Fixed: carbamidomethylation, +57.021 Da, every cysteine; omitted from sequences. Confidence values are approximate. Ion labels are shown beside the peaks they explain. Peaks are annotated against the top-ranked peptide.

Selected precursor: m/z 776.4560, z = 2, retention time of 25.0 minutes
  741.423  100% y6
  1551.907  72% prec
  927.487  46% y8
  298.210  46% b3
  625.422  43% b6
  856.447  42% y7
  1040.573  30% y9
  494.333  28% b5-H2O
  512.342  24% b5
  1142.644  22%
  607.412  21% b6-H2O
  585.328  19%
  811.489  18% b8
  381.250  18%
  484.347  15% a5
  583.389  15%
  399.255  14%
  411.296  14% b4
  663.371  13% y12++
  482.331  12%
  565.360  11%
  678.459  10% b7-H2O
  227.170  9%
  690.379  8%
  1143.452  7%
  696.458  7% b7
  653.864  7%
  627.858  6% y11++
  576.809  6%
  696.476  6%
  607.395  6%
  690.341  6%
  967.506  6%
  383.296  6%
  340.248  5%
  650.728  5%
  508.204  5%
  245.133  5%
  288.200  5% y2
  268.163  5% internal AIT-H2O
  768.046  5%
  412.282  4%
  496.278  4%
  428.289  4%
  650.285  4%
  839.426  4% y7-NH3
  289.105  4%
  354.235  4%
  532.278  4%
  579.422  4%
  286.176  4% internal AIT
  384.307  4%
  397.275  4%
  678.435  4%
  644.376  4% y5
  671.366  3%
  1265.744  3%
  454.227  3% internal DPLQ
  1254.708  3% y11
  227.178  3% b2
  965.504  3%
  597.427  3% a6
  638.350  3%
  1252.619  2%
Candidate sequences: {"LLAITIADPLQDIR": "very high"}
Modifications: none
Elemental formula: C70H122N18O21
Monoisotopic mass: 1550.9032 Da
Protein: Serine/threonine-protein kinase TOR1 (TOR1, P35169)
Protein positions: 636-649
Taxon: Saccharomyces cerevisiae
Neutral mass: 1550.897 Da
Order taken from the database: L10-D12, I13-R14

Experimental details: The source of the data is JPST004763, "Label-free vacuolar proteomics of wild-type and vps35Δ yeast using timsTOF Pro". The sample under study is from Saccharomyces cerevisiae. Sample details: strain: BY4741; material: isolated vacuoles; genotype: wild type; time: stationary phase. Digest: trypsin. The peptides were measured on timsTOF Pro.